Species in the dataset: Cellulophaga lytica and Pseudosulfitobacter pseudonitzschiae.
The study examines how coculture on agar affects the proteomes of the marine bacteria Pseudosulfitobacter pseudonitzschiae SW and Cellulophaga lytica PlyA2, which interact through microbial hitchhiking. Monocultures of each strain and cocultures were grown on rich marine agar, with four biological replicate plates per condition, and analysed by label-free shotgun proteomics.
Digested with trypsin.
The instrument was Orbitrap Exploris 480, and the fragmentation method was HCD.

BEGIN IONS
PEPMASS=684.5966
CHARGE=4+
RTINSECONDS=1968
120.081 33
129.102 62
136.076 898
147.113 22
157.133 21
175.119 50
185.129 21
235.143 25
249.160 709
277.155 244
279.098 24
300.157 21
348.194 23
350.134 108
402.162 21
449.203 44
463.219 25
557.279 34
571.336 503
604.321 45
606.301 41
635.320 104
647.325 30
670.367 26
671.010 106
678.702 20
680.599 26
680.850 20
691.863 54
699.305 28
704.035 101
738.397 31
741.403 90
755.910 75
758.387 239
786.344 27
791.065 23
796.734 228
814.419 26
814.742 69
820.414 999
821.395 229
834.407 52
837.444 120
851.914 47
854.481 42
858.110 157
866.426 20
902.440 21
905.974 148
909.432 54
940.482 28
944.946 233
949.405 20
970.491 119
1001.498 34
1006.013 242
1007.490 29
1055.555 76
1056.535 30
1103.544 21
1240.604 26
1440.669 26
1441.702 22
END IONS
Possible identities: {"RNTAYLDVADYYFETGKYPHALK": "tentative"}
Precursor neutral mass: 2734.357 Da
Annotation:
147.113  y1
866.426  y14(2+)
606.301  b5
834.407  b7
129.102  y1-18
1056.535  y18-18(2+)
120.081  imm(F)
136.076  imm(Y)